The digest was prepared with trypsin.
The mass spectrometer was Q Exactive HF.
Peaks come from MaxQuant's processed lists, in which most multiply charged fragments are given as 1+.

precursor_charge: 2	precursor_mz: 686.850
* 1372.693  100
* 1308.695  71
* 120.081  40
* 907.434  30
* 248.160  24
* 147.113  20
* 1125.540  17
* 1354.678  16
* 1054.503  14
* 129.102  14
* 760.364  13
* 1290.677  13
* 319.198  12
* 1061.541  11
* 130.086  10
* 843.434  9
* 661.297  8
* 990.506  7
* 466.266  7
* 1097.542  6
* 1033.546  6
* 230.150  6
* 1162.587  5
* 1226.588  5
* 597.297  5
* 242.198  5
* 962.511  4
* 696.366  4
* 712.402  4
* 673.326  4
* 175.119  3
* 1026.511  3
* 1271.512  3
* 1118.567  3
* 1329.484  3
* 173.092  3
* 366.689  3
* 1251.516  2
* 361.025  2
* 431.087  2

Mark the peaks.
120.081 = imm. F, 129.102 = y1-H2O, 130.086 = y1-NH3, 147.113 = y1, 173.092 = int AT, 230.150 = y2-H2O, 242.198 = a2, 248.160 = y2, 319.198 = y3, 466.266 = y4, 597.297 = b5-CH4SO, 661.297 = b5, 696.366 = b6-CH4SO, 712.402 = y6, 760.364 = b6, 843.434 = b7-CH4SO, 907.434 = b7, 990.506 = b8-CH4SO, 1026.511 = a8, 1054.503 = b8, 1061.541 = b9-CH4SO, 1097.542 = a9, 1125.540 = b9, 1162.587 = b10-CH4SO, 1226.588 = b10, 1372.693 = parent

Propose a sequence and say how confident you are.
RIM(ox)EDVFFATK
Chance of being right: 99%
Competing matches: nothing close

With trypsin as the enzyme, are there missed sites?
The sequence shows 1: after R1.